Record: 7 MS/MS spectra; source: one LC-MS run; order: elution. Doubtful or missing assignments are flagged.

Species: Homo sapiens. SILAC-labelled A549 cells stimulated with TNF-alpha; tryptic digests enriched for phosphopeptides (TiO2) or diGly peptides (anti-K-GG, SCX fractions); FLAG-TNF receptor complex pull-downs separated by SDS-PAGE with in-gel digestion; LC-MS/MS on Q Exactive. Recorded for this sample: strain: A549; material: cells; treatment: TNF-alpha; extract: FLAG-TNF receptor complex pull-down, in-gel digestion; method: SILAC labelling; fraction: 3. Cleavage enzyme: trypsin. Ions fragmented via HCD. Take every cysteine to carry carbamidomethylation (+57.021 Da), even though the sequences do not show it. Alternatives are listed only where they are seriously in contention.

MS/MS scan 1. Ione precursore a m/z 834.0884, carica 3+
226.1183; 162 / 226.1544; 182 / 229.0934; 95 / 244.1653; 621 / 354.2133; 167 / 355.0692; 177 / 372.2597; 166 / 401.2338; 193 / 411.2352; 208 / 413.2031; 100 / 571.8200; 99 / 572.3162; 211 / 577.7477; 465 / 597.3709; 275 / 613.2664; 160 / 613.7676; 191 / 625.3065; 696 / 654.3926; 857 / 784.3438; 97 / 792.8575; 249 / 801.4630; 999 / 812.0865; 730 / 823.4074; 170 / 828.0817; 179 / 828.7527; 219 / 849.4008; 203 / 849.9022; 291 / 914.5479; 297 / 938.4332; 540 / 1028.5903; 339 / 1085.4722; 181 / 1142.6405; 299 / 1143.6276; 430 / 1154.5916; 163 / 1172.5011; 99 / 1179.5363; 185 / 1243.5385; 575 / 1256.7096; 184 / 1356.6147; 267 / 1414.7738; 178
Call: QTQQRPTDMSALN(deam)NLFGPQKPK
ID confidence: fair
Precursor neutral mass: 2499.243 Da
Annotation: internal PQ (226.1183), y2-18 (226.1544), y2 (244.1653), internal PQK (354.2133), y3 (372.2597), y7^2+ (401.2338), internal GPQK (411.2352), y10^2+ (572.3162), y5 (597.3709), b5-17 (625.3065), y6 (654.3926), y7 (801.4630), b7-17 (823.4074), parent-18^3+ (828.0817), y8 (914.5479), b8-17 (938.4332), y9 (1028.5903), y10 (1143.6276), y11 (1256.7096), y13 (1414.7738)

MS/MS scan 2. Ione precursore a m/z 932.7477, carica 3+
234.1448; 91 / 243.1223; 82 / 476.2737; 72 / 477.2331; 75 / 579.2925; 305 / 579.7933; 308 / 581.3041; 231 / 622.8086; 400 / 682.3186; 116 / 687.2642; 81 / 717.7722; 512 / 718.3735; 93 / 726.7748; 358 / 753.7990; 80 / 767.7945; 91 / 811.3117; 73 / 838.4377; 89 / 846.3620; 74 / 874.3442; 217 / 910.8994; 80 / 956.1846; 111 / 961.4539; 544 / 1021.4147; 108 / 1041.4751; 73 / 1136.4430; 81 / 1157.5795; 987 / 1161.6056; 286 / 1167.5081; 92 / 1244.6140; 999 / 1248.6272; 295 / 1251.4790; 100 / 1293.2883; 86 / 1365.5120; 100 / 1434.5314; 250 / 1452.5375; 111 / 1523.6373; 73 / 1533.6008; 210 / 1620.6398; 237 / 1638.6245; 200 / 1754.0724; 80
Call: DSGQWHYFDDNSVSPVNENQIESK with an M+1 precursor
ID confidence: good
Precursor neutral mass: 2795.221 Da (M+1 peak)
Residues whose order the peaks leave open: D1-Y7, P15-V16, N17-E18, N19-Q20, I21-E22, S23-K24
Annotation: y2 (234.1448), y4 (476.2737), y10^2+ (579.2925), y10^2+ 13C (579.7933), y11^2+ (622.8086), internal PVNENQ (682.3186), b12-18^2+ (717.7722), y6 (718.3735), b12^2+ (726.7748), b13-17^2+ (767.7945), b14-17^2+ (811.3117), b7 (874.3442), y8 (961.4539), b8 (1021.4147), b9 (1136.4430), y10 (1157.5795), y11 (1244.6140), b10 (1251.4790), b11 (1365.5120), b12-18 (1434.5314), b12 (1452.5375), b13-18 (1533.6008), b14-18 (1620.6398)

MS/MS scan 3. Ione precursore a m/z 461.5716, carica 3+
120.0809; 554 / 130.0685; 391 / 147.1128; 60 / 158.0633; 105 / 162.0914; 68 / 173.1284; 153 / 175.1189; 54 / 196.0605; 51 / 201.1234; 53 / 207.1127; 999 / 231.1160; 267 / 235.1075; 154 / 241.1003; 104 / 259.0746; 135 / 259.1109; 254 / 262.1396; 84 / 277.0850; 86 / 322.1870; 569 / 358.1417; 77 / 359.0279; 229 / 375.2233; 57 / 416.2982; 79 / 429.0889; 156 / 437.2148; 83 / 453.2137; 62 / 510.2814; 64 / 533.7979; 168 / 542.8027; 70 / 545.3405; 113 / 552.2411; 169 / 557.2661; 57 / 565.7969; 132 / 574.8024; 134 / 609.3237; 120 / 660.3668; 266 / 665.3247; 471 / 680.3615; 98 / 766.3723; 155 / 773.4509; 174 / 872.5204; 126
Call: SFEM(ox)VLDEIRK
ID confidence: firm
Precursor neutral mass: 1381.693 Da
Residues whose order the peaks leave open: S1-F2, I9-R10
Annotation: immonium F (120.0809), y1 (147.1128), a2 (207.1127), b2 (235.1075), y3 (416.2982), y8^2+ (510.2814), y9-64^2+ (542.8027), y4 (545.3405), y9-18^2+ (565.7969), y9^2+ (574.8024), y5 (660.3668), y6 (773.4509), y7 (872.5204)

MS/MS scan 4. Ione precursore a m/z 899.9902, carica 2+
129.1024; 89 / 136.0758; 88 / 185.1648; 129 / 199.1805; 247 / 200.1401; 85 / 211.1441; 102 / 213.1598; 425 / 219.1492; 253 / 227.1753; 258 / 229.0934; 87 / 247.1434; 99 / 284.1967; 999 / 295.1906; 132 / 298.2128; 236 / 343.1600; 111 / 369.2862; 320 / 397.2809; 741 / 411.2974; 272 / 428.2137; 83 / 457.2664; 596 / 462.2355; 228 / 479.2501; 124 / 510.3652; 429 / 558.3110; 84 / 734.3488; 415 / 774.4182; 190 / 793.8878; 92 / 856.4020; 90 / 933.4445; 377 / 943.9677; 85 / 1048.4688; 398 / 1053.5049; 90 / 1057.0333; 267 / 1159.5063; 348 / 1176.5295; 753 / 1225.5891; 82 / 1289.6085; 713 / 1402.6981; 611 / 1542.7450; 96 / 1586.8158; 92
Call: LVAIIIQDAQGSQWEK
ID confidence: firm
Precursor neutral mass: 1797.966 Da
Residues whose order the peaks leave open: L1-V2, A9-Q10, G11-Q13, W14-K16
Annotation: y1-18 (129.1024), a2 (185.1648), internal II-28 (199.1805), b2 (213.1598), internal II (227.1753), b3 (284.1967), internal AII (298.2128), a4 (369.2862), b4 (397.2809), internal AIII (411.2974), internal IQDA (428.2137), y3 (462.2355), b5 (510.3652), y6 (734.3488), y8 (933.4445), y9 (1048.4688), y10-17 (1159.5063), y10 (1176.5295), y11 (1289.6085), y12 (1402.6981), y14 (1586.8158)

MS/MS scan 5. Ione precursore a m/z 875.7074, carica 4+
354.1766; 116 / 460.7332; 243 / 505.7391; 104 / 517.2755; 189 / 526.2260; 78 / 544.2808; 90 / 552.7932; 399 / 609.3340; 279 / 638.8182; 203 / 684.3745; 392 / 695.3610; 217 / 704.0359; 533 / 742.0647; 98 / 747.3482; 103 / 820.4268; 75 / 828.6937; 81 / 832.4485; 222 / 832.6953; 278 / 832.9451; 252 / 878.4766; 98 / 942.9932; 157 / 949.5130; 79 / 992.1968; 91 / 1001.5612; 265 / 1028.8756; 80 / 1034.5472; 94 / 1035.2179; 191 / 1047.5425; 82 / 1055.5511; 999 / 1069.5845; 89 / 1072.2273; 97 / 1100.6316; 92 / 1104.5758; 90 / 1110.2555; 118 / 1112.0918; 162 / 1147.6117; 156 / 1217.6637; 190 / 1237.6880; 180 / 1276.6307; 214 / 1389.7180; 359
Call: GDPQQQSITHIAIPQEAYNAVHVSGSPTALAAVK with an M+1 precursor
ID confidence: good
Precursor neutral mass: 3498.800 Da (M+1 peak)
Residues whose order the peaks leave open: G1-D2, P3-Q4, Q6-I11, P14-Q15, A17-V21, S24-K34
Annotation: internal PQQ (354.1766), b5 (526.2260), b12^2+ (638.8182), b13^2+ (695.3610), y21^3+ (704.0359), y32^4+ (832.4485), y32^4+ 13C (832.6953), y32^4+ 13C2 (832.9451), y18^2+ (878.4766), y19^2+ (942.9932), y11 (1001.5612), y30^3+ (1034.5472), y21^2+ (1055.5511), y12 (1100.6316), y22^2+ (1112.0918), y23^2+ (1147.6117), y13 (1237.6880), b12 (1276.6307), b13 (1389.7180)

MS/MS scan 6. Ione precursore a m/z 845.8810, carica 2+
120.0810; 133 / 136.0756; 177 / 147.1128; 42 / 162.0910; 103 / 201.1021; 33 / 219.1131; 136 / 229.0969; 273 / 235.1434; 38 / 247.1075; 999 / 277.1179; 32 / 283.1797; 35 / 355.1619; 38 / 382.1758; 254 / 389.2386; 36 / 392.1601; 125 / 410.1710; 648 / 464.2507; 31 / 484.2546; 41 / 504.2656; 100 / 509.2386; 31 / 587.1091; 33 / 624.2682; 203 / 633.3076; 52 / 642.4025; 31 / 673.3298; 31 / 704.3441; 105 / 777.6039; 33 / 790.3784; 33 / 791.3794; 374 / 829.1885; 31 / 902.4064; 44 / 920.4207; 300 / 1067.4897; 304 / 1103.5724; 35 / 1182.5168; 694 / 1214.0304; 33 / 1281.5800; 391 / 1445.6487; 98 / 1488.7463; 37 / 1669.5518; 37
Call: (ac)-FGYVDFESAEDLEK
ID confidence: firm
Precursor neutral mass: 1689.747 Da
Residues whose order the peaks leave open: F1-G2, L12-E13
Annotation: immonium F (120.0810), immonium Y (136.0756), y1 (147.1128), a1 (162.0910), a2 (219.1131), b2-18 (229.0969), b2 (247.1075), internal FE (277.1179), a3 (382.1758), y3 (389.2386), b3-18 (392.1601), b3 (410.1710), y4 (504.2656), b4 (509.2386), b5 (624.2682), y5 (633.3076), y6 (704.3441), y7 (791.3794), y8-18 (902.4064), y8 (920.4207), y9 (1067.4897), y10 (1182.5168), y11 (1281.5800)

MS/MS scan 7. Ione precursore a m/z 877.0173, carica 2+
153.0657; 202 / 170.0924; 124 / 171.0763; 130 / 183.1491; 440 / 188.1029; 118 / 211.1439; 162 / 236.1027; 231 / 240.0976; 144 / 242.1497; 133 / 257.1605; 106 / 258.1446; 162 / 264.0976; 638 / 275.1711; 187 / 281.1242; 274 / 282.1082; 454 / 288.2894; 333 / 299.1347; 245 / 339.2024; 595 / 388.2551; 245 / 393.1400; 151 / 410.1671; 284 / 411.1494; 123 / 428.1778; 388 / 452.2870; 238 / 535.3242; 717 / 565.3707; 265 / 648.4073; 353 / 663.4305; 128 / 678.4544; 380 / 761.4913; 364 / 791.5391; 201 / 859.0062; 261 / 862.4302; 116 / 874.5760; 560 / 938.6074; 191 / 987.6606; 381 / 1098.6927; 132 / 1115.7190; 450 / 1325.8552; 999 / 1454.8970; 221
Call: (ac)-QQEPIQILLIFLQK
ID confidence: firm
Precursor neutral mass: 1752.020 Da
Residues whose order the peaks leave open: P4-I5, Q13-K14
Annotation: b1 (171.0763), internal PI-28 (183.1491), internal PI (211.1439), internal IQ (242.1497), y2-18 (257.1605), y2-17 (258.1446), y2 (275.1711), b2-18 (281.1242), b2-17 (282.1082), b2 (299.1347), internal PIQ (339.2024), y3 (388.2551), b3-18 (410.1671), b3-17 (411.1494), b3 (428.1778), internal PIQI (452.2870), y4 (535.3242), internal PIQIL (565.3707), y5 (648.4073), y11^2+ (663.4305), internal PIQILL (678.4544), y6 (761.4913), b7-17 (862.4302), y7 (874.5760), y8 (987.6606), y9-17 (1098.6927), y9 (1115.7190), y11 (1325.8552), y12 (1454.8970)